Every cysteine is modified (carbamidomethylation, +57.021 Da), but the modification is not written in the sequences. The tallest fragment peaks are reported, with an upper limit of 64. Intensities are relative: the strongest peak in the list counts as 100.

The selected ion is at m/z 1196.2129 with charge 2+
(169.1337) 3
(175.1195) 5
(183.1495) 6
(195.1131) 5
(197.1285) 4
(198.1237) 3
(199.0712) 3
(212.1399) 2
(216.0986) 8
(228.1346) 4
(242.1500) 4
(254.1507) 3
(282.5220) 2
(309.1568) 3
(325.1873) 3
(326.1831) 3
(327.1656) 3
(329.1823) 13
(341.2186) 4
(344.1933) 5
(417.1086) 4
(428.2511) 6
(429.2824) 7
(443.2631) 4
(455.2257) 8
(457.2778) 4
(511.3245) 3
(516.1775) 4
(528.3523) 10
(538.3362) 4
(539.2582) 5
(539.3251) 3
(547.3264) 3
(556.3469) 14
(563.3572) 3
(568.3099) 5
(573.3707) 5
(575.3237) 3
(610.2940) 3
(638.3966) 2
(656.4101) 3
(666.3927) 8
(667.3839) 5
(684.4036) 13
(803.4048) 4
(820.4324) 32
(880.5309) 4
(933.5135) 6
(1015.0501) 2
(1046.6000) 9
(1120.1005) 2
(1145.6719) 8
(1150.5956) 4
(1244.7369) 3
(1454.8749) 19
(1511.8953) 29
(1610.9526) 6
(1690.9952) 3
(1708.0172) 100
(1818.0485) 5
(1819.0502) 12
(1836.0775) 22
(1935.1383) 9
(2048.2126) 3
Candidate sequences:
1. KSQLVQPVGPLVVLLPLAGGYSR: high, 99%
Mods: none; Elemental formula: C111H187N29O29; Theoretical neutral mass: 2390.4050 Da; Mass error: +2.6 ppm; Cleavages seen: 15 of 22; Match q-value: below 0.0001; Protein's organism: Homo sapiens; Residues the ladder does not order: K1-Q3, P10-L11, P16-L17, G19-S22
Identified fragments: 169.1337 -> internal PV-CO, 175.1195 -> y1, 197.1285 -> internal PV, 198.1237 -> b2-H2O, 216.0986 -> internal SQ, 228.1346 -> internal VQ, 242.1500 -> internal QL, 254.1507 -> internal PVG, 325.1873 -> internal VQP, 326.1831 -> b3-H2O, 327.1656 -> b3-NH3, 329.1823 -> internal SQL, 341.2186 -> internal QLV, 344.1933 -> b3, 428.2511 -> internal SQLV, 429.2824 -> a4, 457.2778 -> b4, 528.3523 -> a5, 538.3362 -> b5-H2O, 539.2582 -> y5, 539.3251 -> b5-NH3, 556.3469 -> b5, 563.3572 -> internal PVGPLV, 610.2940 -> y6, 656.4101 -> a6, 666.3927 -> b6-H2O, 667.3839 -> b6-NH3, 684.4036 -> b6, 803.4048 -> y8-NH3, 820.4324 -> y8, 880.5309 -> b8, 933.5135 -> y9, 1046.6000 -> y10, 1145.6719 -> y11, 1244.7369 -> y12, 1454.8749 -> y14, 1511.8953 -> y15, 1610.9526 -> y16, 1690.9952 -> y17-NH3, 1708.0172 -> y17, 1819.0502 -> y18-NH3, 1836.0775 -> y18, 1935.1383 -> y19, 2048.2126 -> y20

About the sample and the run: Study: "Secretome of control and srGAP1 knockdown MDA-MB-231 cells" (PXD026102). The sample under study is from Homo sapiens. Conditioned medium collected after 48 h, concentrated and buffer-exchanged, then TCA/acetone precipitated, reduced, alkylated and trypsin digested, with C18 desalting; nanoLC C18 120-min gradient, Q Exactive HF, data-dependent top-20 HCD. Experimental condition: strain: MDA-MB-231; material: conditioned medium (secretome); health: breast cancer; time: 48 h conditioning. The proteins underwent trypsin digestion. Instrument used: Q Exactive HF.